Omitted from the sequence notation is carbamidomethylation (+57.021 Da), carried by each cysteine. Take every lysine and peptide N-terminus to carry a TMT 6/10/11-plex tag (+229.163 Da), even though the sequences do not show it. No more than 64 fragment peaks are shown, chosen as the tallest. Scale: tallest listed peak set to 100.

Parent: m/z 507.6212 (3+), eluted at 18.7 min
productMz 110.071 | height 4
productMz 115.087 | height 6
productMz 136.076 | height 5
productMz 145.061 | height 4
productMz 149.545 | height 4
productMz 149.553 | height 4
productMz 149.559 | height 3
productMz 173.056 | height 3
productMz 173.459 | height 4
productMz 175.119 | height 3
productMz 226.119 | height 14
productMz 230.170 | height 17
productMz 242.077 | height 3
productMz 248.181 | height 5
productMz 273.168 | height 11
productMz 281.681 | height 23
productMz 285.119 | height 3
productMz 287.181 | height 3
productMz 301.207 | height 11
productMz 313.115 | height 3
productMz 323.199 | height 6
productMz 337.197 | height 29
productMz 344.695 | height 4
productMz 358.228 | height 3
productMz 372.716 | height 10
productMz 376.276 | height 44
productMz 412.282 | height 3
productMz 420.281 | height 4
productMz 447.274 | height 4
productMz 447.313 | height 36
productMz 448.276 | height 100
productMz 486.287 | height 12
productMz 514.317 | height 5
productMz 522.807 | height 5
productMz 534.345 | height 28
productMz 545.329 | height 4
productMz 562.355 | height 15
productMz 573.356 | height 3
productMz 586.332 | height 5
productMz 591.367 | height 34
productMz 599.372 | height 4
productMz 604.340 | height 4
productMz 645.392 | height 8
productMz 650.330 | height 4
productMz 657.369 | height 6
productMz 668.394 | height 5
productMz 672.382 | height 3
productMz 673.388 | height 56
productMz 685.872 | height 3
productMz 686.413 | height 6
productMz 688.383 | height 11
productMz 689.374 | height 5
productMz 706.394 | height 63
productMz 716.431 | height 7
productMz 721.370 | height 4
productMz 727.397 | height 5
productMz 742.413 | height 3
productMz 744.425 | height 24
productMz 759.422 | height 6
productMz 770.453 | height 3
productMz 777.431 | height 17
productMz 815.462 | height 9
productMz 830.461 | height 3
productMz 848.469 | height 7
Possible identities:
  AFPQAAN[+0.9840]GSAK	0.99
Mods: deamidation on N7
Calculated monoisotopic mass: 1519.8400 Da
Error: +1.1 ppm
Intensity explained: 70%
Precursor neutral mass: 1519.842 Da
Marked peaks:
- 145.061: internal GS
- 173.056: internal N[+0.9840]G
- 226.119: internal PQ
- 230.170: cleaved tag
- 287.181: y4-H2O^2+
- 301.207: b1
- 344.695: y5-H2O^2+
- 376.276: y1
- 420.281: a2
- 447.313: y2
- 448.276: b2
- 534.345: y3
- 545.329: b3
- 573.356: y4-H2O
- 591.367: y4
- 645.392: a4
- 673.388: b4
- 688.383: y5-H2O
- 689.374: y5-NH3
- 706.394: y5
- 716.431: a5
- 727.397: b5-NH3
- 744.425: b5
- 759.422: y6-H2O
- 777.431: y6
- 815.462: b6
- 830.461: y7-H2O
- 848.469: y7

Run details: In terms of species, the sample is from Homo sapiens. Sample conditions: material: sperm from semen; clinical group: normal. The proteins were cleaved with trypsin. Instrument = Orbitrap Fusion; fragmentation = HCD.